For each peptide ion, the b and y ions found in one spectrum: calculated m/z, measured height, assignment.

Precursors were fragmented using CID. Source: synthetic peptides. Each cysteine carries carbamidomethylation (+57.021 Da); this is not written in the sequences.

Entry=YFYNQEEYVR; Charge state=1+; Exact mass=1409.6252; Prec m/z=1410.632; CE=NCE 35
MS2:
Peak: 437.251 / 43 [y3]
Peak: 474.202 / 6 [b3]
Peak: 566.293 / 100 [y4]
Peak: 588.245 / 9 [b4]
Peak: 695.336 / 15 [y5]
Peak: 716.304 / 13 [b5]
Peak: 823.394 / 27 [y6]
Peak: 845.346 / 8 [b6]
Peak: 937.437 / 34 [y7]
Peak: 974.389 / 26 [b7]
Peak: 1100.501 / 66 [y8]
Peak: 1137.452 / 20 [b8]
Peak: 1236.521 / 16 [b9]
Peak: 1247.569 / 18 [y9]

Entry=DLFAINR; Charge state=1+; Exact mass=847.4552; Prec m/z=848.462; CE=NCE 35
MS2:
Peak: 376.187 / 7 [b3]
Peak: 402.246 / 2 [y3]
Peak: 447.224 / 11 [b4]
Peak: 473.283 / 2 [y4]
Peak: 560.308 / 3 [b5]
Peak: 620.352 / 4 [y5]
Peak: 733.436 / 100 [y6]

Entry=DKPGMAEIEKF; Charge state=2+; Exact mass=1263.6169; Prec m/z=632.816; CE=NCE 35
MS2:
Peak: 244.129 / 3 [b2]
Peak: 265.126 / 2 [b5^2]
Peak: 294.181 / 3 [y2]
Peak: 341.182 / 1 [b3]
Peak: 421.707 / 1 [b8^2]
Peak: 423.224 / 2 [y3]
Peak: 434.218 / 1 [y7^2]
Peak: 462.728 / 1 [y8^2]
Peak: 486.229 / 4 [b9^2]
Peak: 511.255 / 12 [y9^2]
Peak: 529.244 / 3 [b5]
Peak: 536.308 / 54 [y4]
Peak: 550.276 / 100 [b10^2]
Peak: 575.302 / 31 [y10^2]
Peak: 600.281 / 13 [b6]
Peak: 665.350 / 2 [y5]
Peak: 729.324 / 4 [b7]
Peak: 736.388 / 4 [y6]
Peak: 842.408 / 7 [b8]
Peak: 867.428 / 2 [y7]
Peak: 924.450 / 3 [y8]
Peak: 971.450 / 13 [b9]
Peak: 1021.502 / 50 [y9]
Peak: 1099.545 / 19 [b10]

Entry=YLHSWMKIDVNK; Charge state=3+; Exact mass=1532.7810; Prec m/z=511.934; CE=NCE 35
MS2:
Peak: 261.156 / 1 [y2]
Peak: 277.155 / 6 [b2]
Peak: 294.671 / 2 [y5^2]
Peak: 358.719 / 2 [y6^2]
Peak: 360.224 / 9 [y3]
Peak: 414.214 / 12 [b3]
Peak: 424.239 / 1 [y7^2]
Peak: 473.734 / 3 [b7^2]
Peak: 475.251 / 7 [y4]
Peak: 530.276 / 3 [b8^2]
Peak: 560.795 / 21 [y9^2]
Peak: 587.789 / 6 [b9^2]
Peak: 588.335 / 17 [y5]
Peak: 629.324 / 100 [y10^2]
Peak: 637.324 / 3 [b10^2]
Peak: 685.866 / 11 [y11^2]
Peak: 687.325 / 4 [b5]
Peak: 694.345 / 5 [b11^2]
Peak: 716.430 / 3 [y6]
Peak: 818.365 / 5 [b6]
Peak: 946.460 / 1 [b7]

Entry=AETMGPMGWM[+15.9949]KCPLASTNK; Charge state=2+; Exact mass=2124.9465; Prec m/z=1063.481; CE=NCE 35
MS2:
Peak: 449.235 / 23 [y4]
Peak: 520.273 / 23 [y5]
Peak: 633.357 / 8 [y6]
Peak: 704.839 / 15 [y12^2]
Peak: 718.290 / 8 [b7]
Peak: 730.409 / 62 [y7]
Peak: 818.886 / 38 [y14^2]
Peak: 847.397 / 54 [y15^2]
Peak: 890.440 / 54 [y8]
Peak: 912.917 / 15 [y16^2]
Peak: 961.391 / 15 [b9]
Peak: 963.441 / 100 [y17^2]
Peak: 990.428 / 8 [b18^2]
Peak: 1018.535 / 38 [y9]
Peak: 1027.962 / 31 [y18^2]
Peak: 1108.426 / 8 [b10]
Peak: 1165.570 / 23 [y10]
Peak: 1236.521 / 8 [b11]
Peak: 1351.650 / 8 [y11]
Peak: 1396.552 / 31 [b12]
Peak: 1408.671 / 31 [y12]
Peak: 1606.688 / 23 [b14]
Peak: 1636.764 / 8 [y14]
Peak: 1677.726 / 31 [b15]
Peak: 1693.786 / 8 [y15]

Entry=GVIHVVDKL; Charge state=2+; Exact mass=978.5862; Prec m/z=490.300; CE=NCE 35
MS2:
Peak: 157.097 / 3 [b2]
Peak: 260.197 / 13 [y2]
Peak: 270.181 / 6 [b3]
Peak: 287.184 / 2 [y5^2]
Peak: 355.713 / 30 [y6^2]
Peak: 360.706 / 2 [b7^2]
Peak: 375.224 / 14 [y3]
Peak: 407.240 / 16 [b4]
Peak: 412.255 / 52 [y7^2]
Peak: 424.753 / 31 [b8^2]
Peak: 461.790 / 100 [y8^2]
Peak: 474.292 / 28 [y4]
Peak: 506.309 / 20 [b5]
Peak: 573.361 / 23 [y5]
Peak: 605.377 / 36 [b6]
Peak: 710.420 / 34 [y6]
Peak: 720.404 / 45 [b7]
Peak: 823.504 / 8 [y7]
Peak: 848.499 / 12 [b8]